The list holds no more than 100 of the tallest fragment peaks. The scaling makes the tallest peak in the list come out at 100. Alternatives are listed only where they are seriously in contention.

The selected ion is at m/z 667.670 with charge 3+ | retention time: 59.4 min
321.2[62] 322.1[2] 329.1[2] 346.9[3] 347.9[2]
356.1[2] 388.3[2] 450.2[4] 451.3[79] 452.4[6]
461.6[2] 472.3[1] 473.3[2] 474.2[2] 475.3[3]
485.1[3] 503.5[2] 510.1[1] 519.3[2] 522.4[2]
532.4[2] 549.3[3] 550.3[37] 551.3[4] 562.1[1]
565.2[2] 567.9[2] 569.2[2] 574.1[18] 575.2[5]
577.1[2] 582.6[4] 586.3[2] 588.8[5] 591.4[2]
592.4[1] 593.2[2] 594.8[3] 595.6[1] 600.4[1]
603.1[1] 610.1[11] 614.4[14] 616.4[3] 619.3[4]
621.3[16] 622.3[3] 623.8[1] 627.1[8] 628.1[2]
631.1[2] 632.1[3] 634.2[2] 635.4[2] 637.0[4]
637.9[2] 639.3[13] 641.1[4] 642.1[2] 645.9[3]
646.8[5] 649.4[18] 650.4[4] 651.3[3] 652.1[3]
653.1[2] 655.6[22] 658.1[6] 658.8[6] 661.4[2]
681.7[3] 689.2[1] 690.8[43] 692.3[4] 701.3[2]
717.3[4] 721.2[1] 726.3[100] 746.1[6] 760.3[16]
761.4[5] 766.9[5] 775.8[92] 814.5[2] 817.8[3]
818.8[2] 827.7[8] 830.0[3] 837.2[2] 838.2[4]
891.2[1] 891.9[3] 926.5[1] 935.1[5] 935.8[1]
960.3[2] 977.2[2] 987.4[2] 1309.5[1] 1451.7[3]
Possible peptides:
  NQLEESEFTC[+57.0215]AAAVK[+304.2071] - firm, 99%
Backbone bonds with an ion: 7 of 14
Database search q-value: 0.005
Organism: Homo sapiens
Neutral mass: 1999.988 Da
Order not fixed by the main ion series: N1-L3, S6-A11
Ions assigned:
726.3 b13++
775.8 b14++
451.3 y1
690.8 b12++
550.3 y2
655.6 b11++
621.3 y3
614.4 b5
452.4 y1 M+1
692.3 y4
551.3 y2 M+1
485.1 b4
622.3 y3 M+1
1451.7 b13
532.4 y2-H2O
356.1 b3

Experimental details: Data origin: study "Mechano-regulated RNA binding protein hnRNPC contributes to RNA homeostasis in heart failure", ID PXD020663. The material is from Homo sapiens. Digested with trypsin. The fragmentation method was CID, and the measurements were made on Orbitrap Fusion Lumos. Fragment masses are of low resolution, good to about 0.5 m/z.